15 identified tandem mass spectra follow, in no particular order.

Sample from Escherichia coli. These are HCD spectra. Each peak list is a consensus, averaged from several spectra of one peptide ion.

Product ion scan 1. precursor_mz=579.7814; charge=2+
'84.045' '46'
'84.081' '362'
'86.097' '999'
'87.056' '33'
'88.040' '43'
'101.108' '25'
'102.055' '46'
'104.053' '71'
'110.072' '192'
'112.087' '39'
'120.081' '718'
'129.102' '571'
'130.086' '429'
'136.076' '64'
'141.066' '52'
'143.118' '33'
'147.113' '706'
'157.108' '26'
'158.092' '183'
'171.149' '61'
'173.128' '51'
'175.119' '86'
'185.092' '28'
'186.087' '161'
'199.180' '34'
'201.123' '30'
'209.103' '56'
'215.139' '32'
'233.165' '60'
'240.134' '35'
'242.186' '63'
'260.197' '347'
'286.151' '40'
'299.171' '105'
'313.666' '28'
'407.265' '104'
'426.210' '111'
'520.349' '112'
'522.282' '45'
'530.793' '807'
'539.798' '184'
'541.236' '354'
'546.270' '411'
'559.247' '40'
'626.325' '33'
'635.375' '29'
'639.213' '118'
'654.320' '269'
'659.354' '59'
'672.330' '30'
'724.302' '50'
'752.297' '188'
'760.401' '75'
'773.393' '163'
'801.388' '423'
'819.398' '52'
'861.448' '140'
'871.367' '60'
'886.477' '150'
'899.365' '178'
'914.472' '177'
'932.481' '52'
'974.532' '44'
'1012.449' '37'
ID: REGT[Phospho]DLFLK
Assignment confidence: 99%
Mods: phosphorylation on T4; Share of listed intensity explained: 72%; Bonds covered: 6 of 8; From protein: Small ribosomal subunit protein uS4 (rpsD, P0A7V8); Order not shown by the fragments: R1-E2, G3-T4
What each peak is:
147.113: y1
260.197: y2
407.265: y3
520.349: y4
635.375: y5
286.151: b2
639.213: b5
752.297: b6
899.365: b7
1012.449: b8
129.102: y1-H2O
130.086: y1-NH3
242.186: y2-H2O
426.210: b4-H3PO4
541.236: b5-H3PO4
654.320: b6-H3PO4
801.388: b7-H3PO4
914.472: b8-H3PO4
724.302: a6
871.367: a7
530.793: precursor-H3PO4²⁺
84.045: imm E-H2O
84.081: imm K-NH3
86.097: imm L/I
88.040: imm D
101.108: imm K
102.055: imm E
112.087: imm R-NH3
120.081: imm F

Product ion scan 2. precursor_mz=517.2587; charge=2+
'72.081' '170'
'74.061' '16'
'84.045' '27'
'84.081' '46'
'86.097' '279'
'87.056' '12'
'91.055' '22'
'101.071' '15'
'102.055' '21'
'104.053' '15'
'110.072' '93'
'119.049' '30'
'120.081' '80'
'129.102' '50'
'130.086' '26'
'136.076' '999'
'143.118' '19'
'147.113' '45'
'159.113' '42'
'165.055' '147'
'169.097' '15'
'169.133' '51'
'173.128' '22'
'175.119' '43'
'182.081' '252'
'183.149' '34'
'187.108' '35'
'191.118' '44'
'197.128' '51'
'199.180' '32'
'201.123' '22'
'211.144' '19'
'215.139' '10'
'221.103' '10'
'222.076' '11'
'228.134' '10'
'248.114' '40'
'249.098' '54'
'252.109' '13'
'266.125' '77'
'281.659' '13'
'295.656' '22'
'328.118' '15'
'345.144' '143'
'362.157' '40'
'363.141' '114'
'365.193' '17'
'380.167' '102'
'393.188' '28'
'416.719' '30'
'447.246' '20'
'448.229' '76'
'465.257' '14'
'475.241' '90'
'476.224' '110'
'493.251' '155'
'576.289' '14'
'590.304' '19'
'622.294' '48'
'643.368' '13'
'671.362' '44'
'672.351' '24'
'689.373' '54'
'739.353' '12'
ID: QHNIPVYY
Assignment confidence: 99%
Mods: none; Share of listed intensity explained: 75%; Bonds covered: 6 of 7; From protein: Enterobactin synthase component B (entB, P0ADI4); Order not shown by the fragments: Q1-H2
What each peak is:
182.081: y1
345.144: y2
266.125: b2
380.167: b3
493.251: b4
590.304: b5
295.656: b5²⁺
689.373: b6
248.114: b2-H2O
249.098: b2-NH3
362.157: b3-H2O
363.141: b3-NH3
475.241: b4-H2O
476.224: b4-NH3
671.362: b6-H2O
672.351: b6-NH3
101.071: a1
465.257: a4
169.133: internal PV-CO
183.149: internal IP-CO
197.128: internal PV
211.144: internal IP
228.134: internal NI
252.109: internal HN
365.193: internal HNI
72.081: imm V
84.045: imm Q-NH3
86.097: imm L/I
87.056: imm N
110.072: imm H
136.076: imm Y

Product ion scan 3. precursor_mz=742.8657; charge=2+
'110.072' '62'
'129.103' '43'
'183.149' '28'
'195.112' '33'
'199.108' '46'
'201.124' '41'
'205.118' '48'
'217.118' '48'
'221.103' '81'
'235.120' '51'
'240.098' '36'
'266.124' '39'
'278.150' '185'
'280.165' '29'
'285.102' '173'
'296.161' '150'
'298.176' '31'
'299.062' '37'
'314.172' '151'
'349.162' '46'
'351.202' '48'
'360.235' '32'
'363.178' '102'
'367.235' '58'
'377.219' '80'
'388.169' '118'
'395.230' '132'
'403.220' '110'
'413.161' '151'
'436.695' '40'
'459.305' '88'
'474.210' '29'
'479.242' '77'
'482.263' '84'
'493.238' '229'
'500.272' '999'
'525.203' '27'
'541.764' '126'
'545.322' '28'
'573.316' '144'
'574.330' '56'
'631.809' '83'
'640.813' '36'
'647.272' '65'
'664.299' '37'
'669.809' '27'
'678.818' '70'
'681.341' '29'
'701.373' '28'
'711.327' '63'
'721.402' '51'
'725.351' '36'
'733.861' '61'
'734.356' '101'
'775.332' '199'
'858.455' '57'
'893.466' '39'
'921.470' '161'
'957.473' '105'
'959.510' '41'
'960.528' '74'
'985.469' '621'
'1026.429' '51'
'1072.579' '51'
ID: Q[Gln->pyro-Glu]QANTTHFDVGRK
Assignment confidence: 90%
Mods: cyclisation to pyroglutamate on Q1; Share of listed intensity explained: 11%; Bonds covered: 8 of 12; From protein: DNA damage-inducible protein D (dinD, P23840); Order not shown by the fragments: Q1-Q2, A3-T5, G11-R12
What each peak is:
360.235: y3
459.305: y4
574.330: y5
721.402: y6
858.455: y7
959.510: y8
240.098: b2
1026.429: b9
669.809: b12²⁺
129.103: y1-H2O
733.861: precursor-H2O²⁺
734.356: precursor-NH3²⁺
110.072: imm H

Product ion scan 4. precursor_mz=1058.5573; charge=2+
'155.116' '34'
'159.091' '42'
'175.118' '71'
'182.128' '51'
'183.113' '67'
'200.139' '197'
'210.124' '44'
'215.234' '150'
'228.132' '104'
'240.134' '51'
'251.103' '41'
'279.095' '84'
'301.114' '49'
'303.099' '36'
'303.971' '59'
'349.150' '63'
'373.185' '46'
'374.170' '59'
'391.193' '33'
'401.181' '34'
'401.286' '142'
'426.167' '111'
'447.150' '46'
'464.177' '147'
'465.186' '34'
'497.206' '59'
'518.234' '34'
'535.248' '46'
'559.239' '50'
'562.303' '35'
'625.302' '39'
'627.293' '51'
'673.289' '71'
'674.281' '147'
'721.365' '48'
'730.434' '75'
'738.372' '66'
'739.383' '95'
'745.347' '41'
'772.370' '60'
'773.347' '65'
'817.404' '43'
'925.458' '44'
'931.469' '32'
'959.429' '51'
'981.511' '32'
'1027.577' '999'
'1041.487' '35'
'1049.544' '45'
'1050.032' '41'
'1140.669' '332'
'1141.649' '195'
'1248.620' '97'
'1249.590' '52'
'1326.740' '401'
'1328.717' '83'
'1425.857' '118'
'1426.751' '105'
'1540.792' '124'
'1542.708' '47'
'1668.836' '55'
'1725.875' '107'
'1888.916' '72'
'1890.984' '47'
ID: QVYGQDVWLPAETLDLIR
Assignment confidence: 99%
Mods: none; Share of listed intensity explained: 67%; Bonds covered: 11 of 17; From protein: Isocitrate dehydrogenase [NADP] (icd, P08200); Order not shown by the fragments: Q1-V2, P10-E12, T13-D15
What each peak is:
175.118: y1
401.286: y3
730.434: y6
1027.577: y9
1140.669: y10
1326.740: y11
1425.857: y12
1540.792: y13
1668.836: y14
1725.875: y15
1888.916: y16
228.132: b2
391.193: b3
562.303: y10-NH3²⁺
210.124: b2-H2O
373.185: b3-H2O
374.170: b3-NH3
559.239: b5-NH3
673.289: b6-H2O
674.281: b6-NH3
772.370: b7-H2O
773.347: b7-NH3
959.429: b8-NH3
200.139: a2
1049.544: precursor-H2O²⁺
1050.032: precursor-NH3²⁺
301.114: internal GQD
349.150: internal YGQ
401.181: internal DVW
464.177: internal YGQD
627.293: internal PAETLD
159.091: imm W
465.186: internal YGQD iso1

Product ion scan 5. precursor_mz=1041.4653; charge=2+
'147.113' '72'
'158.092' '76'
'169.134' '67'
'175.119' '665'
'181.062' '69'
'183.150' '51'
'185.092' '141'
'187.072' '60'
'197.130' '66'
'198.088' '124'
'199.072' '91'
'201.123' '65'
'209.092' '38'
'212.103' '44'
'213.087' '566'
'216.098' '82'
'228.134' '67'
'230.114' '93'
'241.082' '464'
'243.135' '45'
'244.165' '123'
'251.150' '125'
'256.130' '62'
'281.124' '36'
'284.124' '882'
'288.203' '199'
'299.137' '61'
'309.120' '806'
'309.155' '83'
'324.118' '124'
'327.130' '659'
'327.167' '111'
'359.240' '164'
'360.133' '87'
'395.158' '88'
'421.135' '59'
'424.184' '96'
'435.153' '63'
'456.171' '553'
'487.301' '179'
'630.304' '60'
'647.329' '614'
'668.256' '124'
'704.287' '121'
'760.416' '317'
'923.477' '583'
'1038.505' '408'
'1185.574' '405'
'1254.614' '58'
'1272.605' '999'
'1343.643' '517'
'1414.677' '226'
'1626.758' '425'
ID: Q[Gln->pyro-Glu]SQEPDAASFDYIC[Carbamidomethyl]QALR
Assignment confidence: 99%
Mods: cyclisation to pyroglutamate on Q1 and carbamidomethylation on C14; Share of listed intensity explained: 83%; Bonds covered: 15 of 17; From protein: Chemotaxis protein CheA (cheA, P07363); Order not shown by the fragments: Q1-S2, P5-D6
What each peak is:
175.119: y1
288.203: y2
359.240: y3
487.301: y4
647.329: y5
760.416: y6
923.477: y7
1038.505: y8
1185.574: y9
1272.605: y10
1343.643: y11
1414.677: y12
1626.758: y14
199.072: b2
327.130: b3
456.171: b4
668.256: b6
158.092: y1-NH3
630.304: y5-NH3
181.062: b2-H2O
309.120: b3-H2O
299.137: a3
185.092: internal PD-CO
187.072: internal DA
198.088: internal SQ-H2O
212.103: internal AAS-H2O
213.087: internal PD
216.098: internal SQ
230.114: internal AAS
284.124: internal PDA
360.133: internal C[Carbamidomethyl]QA

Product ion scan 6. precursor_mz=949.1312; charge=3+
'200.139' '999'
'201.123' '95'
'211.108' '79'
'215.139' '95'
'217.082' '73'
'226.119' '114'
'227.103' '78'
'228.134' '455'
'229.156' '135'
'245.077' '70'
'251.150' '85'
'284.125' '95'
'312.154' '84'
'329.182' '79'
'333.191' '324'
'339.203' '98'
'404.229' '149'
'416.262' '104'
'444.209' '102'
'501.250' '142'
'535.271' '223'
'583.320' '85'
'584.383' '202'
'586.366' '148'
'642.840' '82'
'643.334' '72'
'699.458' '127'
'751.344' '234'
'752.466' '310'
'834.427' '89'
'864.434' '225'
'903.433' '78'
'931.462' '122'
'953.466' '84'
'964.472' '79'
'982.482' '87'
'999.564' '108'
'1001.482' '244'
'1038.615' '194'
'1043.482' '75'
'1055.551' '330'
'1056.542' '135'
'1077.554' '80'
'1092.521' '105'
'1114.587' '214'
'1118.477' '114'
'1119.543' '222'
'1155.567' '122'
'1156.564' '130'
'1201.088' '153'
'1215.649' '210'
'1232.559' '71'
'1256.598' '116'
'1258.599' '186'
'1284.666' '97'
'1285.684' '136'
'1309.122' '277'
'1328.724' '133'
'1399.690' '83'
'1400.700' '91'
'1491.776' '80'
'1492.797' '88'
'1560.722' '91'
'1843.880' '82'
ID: QENYSAYAQDALYLTDNWIAVAGIR
Assignment confidence: 90%
Mods: none; Share of listed intensity explained: 13%; Bonds covered: 8 of 24; Order not shown by the fragments: Q1-L12, N17-W18, A20-V21, A22-R25
What each peak is:
416.262: y4
586.366: y6
699.458: y7
999.564: y9
1114.587: y10
1215.649: y11
1328.724: y12
1491.776: y13
1492.797: y13 iso1

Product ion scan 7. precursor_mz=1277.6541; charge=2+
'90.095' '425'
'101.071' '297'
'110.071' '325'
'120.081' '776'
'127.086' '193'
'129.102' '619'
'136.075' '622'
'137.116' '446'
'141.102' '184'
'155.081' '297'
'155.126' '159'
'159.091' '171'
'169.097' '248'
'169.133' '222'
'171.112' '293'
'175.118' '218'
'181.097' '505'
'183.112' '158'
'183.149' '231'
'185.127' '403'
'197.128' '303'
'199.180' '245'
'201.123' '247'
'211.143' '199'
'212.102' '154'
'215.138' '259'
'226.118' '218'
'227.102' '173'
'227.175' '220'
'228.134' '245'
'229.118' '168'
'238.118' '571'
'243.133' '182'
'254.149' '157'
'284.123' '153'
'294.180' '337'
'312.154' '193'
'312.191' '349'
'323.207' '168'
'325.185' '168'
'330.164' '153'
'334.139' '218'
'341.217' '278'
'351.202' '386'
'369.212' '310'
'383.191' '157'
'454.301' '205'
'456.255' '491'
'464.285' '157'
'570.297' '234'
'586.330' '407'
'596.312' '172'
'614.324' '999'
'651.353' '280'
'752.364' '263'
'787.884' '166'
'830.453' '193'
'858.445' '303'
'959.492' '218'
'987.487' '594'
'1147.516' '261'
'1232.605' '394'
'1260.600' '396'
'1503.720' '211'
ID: RAVEGTPFEC[Carbamidomethyl]LKDAFVGPTLIAY
Assignment confidence: 90%
Mods: carbamidomethylation on C10; Share of listed intensity explained: 41%; Bonds covered: 8 of 22; From protein: Large ribosomal subunit protein uL10 (rplJ, P0A7J3); Order not shown by the fragments: R1-E4, G5-T6, P7-F8, K12-D13, F15-Y23
What each peak is:
456.255: b4
614.324: b6
858.445: b8
987.487: b9
1147.516: b10
1260.600: b11
1503.720: b13
752.364: b13²⁺
787.884: b14²⁺
596.312: b6-H2O
586.330: a6
830.453: a8
959.492: a9
1232.605: a11
254.149: internal VGP
294.180: internal PTL-H2O
312.191: internal PTL
334.139: internal DAF
369.212: internal GPTL
120.081: imm F
136.075: imm Y

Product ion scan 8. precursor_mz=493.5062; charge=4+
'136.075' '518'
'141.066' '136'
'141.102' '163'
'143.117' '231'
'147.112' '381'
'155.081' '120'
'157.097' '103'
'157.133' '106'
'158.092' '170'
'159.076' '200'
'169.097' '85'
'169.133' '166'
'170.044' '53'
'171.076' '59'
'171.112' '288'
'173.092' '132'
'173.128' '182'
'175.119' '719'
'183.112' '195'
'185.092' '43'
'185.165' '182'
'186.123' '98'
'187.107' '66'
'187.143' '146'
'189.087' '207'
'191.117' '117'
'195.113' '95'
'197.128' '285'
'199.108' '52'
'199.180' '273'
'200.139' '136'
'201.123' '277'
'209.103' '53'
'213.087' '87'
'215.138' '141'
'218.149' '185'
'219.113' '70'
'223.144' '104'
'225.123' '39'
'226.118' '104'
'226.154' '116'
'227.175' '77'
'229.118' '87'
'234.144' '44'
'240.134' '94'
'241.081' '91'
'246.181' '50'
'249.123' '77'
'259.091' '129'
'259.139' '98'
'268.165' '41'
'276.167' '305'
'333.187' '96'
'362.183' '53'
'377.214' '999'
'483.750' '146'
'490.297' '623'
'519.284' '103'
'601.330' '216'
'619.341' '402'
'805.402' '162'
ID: PPKVEGKDDVTGEELTTR
Assignment confidence: 90%
Mods: none; Share of listed intensity explained: 37%; Bonds covered: 8 of 17; From protein: Adenylate kinase (adk, P69441); Order not shown by the fragments: K3-D9, V10-T11, G12-E13
What each peak is:
175.119: y1
276.167: y2
377.214: y3
490.297: y4
619.341: y5
805.402: y7
195.113: b2
483.750: b9²⁺
158.092: y1-NH3
259.139: y2-NH3
601.330: y5-H2O

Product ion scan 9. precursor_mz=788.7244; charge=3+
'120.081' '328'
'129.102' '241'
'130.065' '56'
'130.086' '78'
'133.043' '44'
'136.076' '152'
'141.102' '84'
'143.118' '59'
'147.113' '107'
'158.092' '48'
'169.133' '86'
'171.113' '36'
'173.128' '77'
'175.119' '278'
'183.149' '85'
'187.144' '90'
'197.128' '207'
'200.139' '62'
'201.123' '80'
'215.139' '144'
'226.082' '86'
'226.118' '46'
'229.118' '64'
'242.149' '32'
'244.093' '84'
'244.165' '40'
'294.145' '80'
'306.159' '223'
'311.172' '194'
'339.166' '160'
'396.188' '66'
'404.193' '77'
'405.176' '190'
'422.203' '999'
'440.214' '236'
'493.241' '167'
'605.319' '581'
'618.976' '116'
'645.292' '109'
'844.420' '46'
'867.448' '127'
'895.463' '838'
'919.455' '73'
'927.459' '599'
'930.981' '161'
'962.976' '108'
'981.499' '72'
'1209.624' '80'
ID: Q[Gln->pyro-Glu]NLTAPATM[Oxidation]IDWRPVVHEMR
Assignment confidence: 90%
Mods: cyclisation to pyroglutamate on Q1 and oxidation on M9; Share of listed intensity explained: 53%; Bonds covered: 7 of 19; From protein: Xaa-Pro aminopeptidase (pepP, P15034); Order not shown by the fragments: Q1-N2, A5-D11, W12-R13, P14-E18
What each peak is:
175.119: y1
306.159: y2
867.448: y7
1209.624: y9
605.319: y9²⁺
962.976: y16²⁺
226.082: b2
339.166: b3
440.214: b4
158.092: y1-NH3
930.981: y16-CH4SO²⁺
422.203: b4-H2O
493.241: b5-H2O
311.172: a3
169.133: internal PV-CO
187.144: internal LT-CO
197.128: internal PV
201.123: internal ID-CO
215.139: internal LT
229.118: internal ID
645.292: internal PATM[Oxidation]ID

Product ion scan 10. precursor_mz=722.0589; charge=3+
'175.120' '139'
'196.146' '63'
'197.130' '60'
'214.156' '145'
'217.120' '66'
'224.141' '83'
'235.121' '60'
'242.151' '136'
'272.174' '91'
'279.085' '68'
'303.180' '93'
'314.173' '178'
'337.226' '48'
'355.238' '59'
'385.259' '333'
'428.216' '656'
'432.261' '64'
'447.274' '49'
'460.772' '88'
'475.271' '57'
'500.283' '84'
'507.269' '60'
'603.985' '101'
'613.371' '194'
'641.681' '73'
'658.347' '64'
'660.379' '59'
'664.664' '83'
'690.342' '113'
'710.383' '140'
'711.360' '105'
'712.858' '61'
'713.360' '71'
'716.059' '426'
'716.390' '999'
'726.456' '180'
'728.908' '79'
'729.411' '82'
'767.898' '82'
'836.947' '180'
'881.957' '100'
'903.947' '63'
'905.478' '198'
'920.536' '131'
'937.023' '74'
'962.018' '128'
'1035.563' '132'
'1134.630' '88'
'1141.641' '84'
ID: QLIHSEHGKVDGHLLDLPR
Assignment confidence: 99%
Mods: none; Share of listed intensity explained: 70%; Bonds covered: 15 of 18; From protein: Zinc chaperone YeiR (yeiR, P33030); Order not shown by the fragments: Q1-L2, S5-E6, G8-K9
What each peak is:
175.120: y1
272.174: y2
385.259: y3
500.283: y4
613.371: y5
726.456: y6
432.261: y7²⁺
920.536: y8
460.772: y8²⁺
1035.563: y9
1134.630: y10
660.379: y12²⁺
728.908: y13²⁺
836.947: y15²⁺
905.478: y16²⁺
603.985: y16³⁺
962.018: y17²⁺
641.681: y17³⁺
242.151: b2
355.238: b3
224.141: b2-H2O
337.226: b3-H2O
475.271: b4-NH3
507.269: b9-NH3²⁺
711.360: b13-NH3²⁺
767.898: b14-NH3²⁺
881.957: b16-NH3²⁺
214.156: a2
716.059: precursor-H2O³⁺
716.390: precursor-NH3³⁺
729.411: y13²⁺ iso1

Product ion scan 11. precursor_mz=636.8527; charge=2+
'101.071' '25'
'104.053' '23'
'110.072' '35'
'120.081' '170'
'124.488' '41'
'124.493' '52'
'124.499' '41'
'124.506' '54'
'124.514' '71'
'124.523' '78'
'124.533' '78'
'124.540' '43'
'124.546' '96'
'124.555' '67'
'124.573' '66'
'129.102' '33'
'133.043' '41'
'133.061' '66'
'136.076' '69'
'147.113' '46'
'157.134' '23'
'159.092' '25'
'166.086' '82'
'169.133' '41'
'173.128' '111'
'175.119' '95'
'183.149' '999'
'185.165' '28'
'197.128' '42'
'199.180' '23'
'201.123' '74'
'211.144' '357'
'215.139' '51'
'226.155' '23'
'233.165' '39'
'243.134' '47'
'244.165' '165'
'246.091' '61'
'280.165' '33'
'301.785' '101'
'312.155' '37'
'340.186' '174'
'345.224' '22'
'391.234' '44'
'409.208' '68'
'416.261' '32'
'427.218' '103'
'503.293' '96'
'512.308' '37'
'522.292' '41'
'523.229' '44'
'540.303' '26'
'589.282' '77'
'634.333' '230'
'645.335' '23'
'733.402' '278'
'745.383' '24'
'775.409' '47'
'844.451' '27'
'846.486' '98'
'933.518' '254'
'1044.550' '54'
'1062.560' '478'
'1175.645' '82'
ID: PIESLVMSAGLR
Assignment confidence: 99%
Mods: none; Share of listed intensity explained: 64%; Bonds covered: 10 of 11; From protein: ATP-dependent dethiobiotin synthetase BioD 1 (bioD1, P13000); Order not shown by the fragments: G10-L11
What each peak is:
175.119: y1
345.224: y3
416.261: y4
503.293: y5
634.333: y6
733.402: y7
846.486: y8
933.518: y9
1062.560: y10
1175.645: y11
211.144: b2
340.186: b3
427.218: b4
540.303: b5
1044.550: y10-H2O
409.208: b4-H2O
522.292: b5-H2O
183.149: a2
512.308: a5
173.128: internal SL-CO
201.123: internal SL
215.139: internal IE-CO
243.134: internal IE
104.053: imm M

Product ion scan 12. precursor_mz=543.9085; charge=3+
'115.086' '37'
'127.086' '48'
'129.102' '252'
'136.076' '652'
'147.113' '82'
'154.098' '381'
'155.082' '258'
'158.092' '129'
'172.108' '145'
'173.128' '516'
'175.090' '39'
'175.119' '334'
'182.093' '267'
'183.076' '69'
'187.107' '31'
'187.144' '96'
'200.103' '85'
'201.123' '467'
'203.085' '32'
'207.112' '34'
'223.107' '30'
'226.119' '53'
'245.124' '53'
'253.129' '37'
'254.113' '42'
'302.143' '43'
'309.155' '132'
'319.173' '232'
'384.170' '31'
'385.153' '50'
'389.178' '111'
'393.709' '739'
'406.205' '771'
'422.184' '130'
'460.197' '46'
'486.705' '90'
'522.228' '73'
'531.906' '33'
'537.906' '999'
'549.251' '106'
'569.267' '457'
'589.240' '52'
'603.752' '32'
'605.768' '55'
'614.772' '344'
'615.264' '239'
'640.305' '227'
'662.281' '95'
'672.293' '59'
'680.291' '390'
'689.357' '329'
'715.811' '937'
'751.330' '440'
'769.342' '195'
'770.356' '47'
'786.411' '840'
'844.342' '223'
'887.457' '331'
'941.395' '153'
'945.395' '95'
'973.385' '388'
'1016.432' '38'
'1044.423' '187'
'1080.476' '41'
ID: QAAMMRGDEAYSGSR
Assignment confidence: 99%
Mods: none; Share of listed intensity explained: 64%; Bonds covered: 12 of 14; From protein: Tryptophanase (tnaA, P0A853); Order not shown by the fragments: G7-D8, G13-S14
What each peak is:
175.119: y1
319.173: y3
406.205: y4
569.267: y5
640.305: y6
769.342: y7
941.395: y9
549.251: y10²⁺
614.772: y11²⁺
680.291: y12²⁺
715.811: y13²⁺
751.330: y14²⁺
200.103: b2
158.092: y1-NH3
245.124: y2-NH3
302.143: y3-NH3
389.178: y4-NH3
1080.476: y10-NH3
605.768: y11-H2O²⁺
182.093: b2-H2O
183.076: b2-NH3
253.129: b3-H2O
254.113: b3-NH3
384.170: b4-H2O
385.153: b4-NH3
672.293: b6-NH3
844.342: b8-NH3
422.184: b8-H2O²⁺
973.385: b9-NH3
486.705: b9-H2O²⁺
1044.423: b10-NH3
522.228: b10-H2O²⁺
603.752: b11-H2O²⁺
172.108: a2
537.906: precursor-H2O³⁺
175.090: internal AM-CO
203.085: internal AM
460.197: internal MRGD
136.076: imm Y
615.264: y11²⁺ iso1
770.356: y7 iso1

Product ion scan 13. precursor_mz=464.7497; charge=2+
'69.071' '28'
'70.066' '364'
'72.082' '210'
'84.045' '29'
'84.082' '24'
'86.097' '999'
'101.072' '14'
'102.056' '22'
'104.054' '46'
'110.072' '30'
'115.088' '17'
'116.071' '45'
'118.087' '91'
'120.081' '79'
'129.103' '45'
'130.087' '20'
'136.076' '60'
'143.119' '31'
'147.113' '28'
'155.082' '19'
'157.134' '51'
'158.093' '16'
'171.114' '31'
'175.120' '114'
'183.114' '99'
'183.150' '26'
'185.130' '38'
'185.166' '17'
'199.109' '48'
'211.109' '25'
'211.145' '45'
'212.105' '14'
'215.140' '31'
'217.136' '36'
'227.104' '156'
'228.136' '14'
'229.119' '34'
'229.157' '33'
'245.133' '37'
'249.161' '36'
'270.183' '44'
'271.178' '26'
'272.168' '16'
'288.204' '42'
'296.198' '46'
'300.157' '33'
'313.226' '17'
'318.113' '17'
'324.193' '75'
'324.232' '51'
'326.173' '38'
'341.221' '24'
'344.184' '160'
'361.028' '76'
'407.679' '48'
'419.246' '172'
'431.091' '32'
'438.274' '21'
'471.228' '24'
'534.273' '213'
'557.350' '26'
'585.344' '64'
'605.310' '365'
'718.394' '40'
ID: Q[Gln->pyro-Glu]VIADMLR
Assignment confidence: 99%
Mods: cyclisation to pyroglutamate on Q1; Share of listed intensity explained: 57%; Bonds covered: 6 of 7; From protein: tRNA-cytidine(32) 2-sulfurtransferase (ttcA, P76055); Order not shown by the fragments: Q1-V2
What each peak is:
175.120: y1
288.204: y2
419.246: y3
534.273: y4
605.310: y5
718.394: y6
211.109: b2
324.193: b3
158.093: y1-NH3
271.178: y2-NH3
84.045: a1
183.114: a2
296.198: a3
157.134: internal IA-CO
185.130: internal IA
217.136: internal ML-CO
245.133: internal ML
300.157: internal IAD
318.113: internal ADM
72.082: imm V
86.097: imm L/I
104.054: imm M

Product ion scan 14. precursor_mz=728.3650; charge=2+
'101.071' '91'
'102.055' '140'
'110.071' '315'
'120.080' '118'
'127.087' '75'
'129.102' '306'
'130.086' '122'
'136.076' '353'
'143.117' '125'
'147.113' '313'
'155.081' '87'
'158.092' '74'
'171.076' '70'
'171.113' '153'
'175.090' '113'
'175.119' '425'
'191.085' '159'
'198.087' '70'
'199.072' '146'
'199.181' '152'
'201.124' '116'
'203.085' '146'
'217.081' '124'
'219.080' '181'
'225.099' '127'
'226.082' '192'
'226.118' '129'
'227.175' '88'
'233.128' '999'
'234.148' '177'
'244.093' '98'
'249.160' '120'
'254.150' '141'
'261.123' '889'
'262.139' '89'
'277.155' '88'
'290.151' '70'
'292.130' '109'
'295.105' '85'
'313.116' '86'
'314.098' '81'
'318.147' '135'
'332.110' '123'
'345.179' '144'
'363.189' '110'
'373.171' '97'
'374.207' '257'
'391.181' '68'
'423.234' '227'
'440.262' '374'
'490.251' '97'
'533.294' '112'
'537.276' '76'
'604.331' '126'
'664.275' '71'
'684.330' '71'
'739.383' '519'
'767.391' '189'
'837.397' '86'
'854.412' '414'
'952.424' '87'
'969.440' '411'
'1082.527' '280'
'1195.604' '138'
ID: PYLLN[Deamidated]N[Deamidated]GQNPPAR
Assignment confidence: 98%
Mods: deamidation on N5 and deamidation on N6; Share of listed intensity explained: 51%; Bonds covered: 7 of 12; From protein: Succinate dehydrogenase iron-sulfur subunit (sdhB, P07014); Order not shown by the fragments: P1-Y2, G7-N9, P10-A12
What each peak is:
175.119: y1
440.262: y4
739.383: y7
854.412: y8
969.440: y9
1082.527: y10
1195.604: y11
261.123: b2
374.207: b3
158.092: y1-NH3
423.234: y4-NH3
537.276: y5-NH3
233.128: a2
199.181: internal LL-CO
227.175: internal LL
249.160: internal YL-CO
277.155: internal YL
101.071: imm Q
136.076: imm Y

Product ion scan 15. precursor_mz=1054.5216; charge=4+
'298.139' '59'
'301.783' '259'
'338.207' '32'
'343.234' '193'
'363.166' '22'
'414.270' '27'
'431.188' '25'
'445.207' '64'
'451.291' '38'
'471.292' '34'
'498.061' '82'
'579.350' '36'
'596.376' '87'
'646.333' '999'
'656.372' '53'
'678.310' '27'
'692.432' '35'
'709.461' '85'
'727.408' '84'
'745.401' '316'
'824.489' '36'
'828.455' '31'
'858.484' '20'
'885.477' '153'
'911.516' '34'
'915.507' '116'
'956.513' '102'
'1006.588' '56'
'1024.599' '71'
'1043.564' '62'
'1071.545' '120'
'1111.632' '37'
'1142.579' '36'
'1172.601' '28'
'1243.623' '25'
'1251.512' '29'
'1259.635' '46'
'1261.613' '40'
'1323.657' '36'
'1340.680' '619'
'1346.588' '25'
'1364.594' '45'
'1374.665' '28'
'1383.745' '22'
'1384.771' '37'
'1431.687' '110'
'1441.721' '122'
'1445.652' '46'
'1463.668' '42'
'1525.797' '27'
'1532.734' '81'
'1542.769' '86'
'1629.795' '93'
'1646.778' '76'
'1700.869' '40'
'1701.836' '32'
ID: QILLQIDSLSSGGAAAQSTSGDQSGAAASTTPTADAGTANAGAPVK
Assignment confidence: 99%
Mods: none; Share of listed intensity explained: 47%; Bonds covered: 22 of 45; From protein: Cell division coordinator CpoB (cpoB, P45955); Order not shown by the fragments: Q1-Q5, S11-A14, A15-A28, N40-A41, P44-K46
What each peak is:
343.234: y3
414.270: y4
471.292: y5
656.372: y7
727.408: y8
828.455: y9
885.477: y10
956.513: y11
1071.545: y12
1142.579: y13
1243.623: y14
1340.680: y15
1441.721: y16
1542.769: y17
1629.795: y18
596.376: b5
709.461: b6
824.489: b7
911.516: b8
1024.599: b9
1111.632: b10
1383.745: b14
1323.657: y15-NH3
338.207: b3-NH3
451.291: b4-NH3
579.350: b5-NH3
692.432: b6-NH3
1006.588: b9-H2O
1384.771: b14 iso1